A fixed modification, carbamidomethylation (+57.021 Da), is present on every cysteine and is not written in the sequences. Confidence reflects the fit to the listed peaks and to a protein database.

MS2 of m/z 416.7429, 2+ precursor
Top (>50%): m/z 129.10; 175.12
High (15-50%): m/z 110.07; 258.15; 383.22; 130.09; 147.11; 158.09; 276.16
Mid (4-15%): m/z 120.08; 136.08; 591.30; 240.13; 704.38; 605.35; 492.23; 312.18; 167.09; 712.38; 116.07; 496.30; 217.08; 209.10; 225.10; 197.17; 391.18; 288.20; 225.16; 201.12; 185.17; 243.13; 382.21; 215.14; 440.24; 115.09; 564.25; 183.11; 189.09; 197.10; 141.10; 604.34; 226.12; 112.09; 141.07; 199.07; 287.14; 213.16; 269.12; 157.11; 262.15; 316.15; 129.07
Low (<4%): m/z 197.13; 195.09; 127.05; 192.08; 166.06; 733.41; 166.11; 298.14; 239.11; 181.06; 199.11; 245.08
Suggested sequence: KLVTDEK
How sure: 99%
Also possible: none found
Modifications: none | Molecular formula: C36H65N9O13 | Calculated mass: 831.4702 Da | Share of listed intensity explained: 32% | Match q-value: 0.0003 | Species: Mus musculus
Peak identities: 129.10 -> y1-H2O | 130.09 -> y1-NH3 | 147.11 -> y1 | 225.16 -> b2-NH3 | 258.15 -> y2-H2O | 276.16 -> y2 | 391.18 -> y3 | 492.23 -> y4 | 591.30 -> y5 | 704.38 -> y6

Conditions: The sample is from Mus musculus. Recorded for this sample: strain: C57BL/6J; material: isolated lung alveolar type 2 cells; genotype: Sftpc I73T knock-in (I73T/CreERT). Protease for the digest: trypsin. Which instrument and fragmentation? Q Exactive HF and HCD.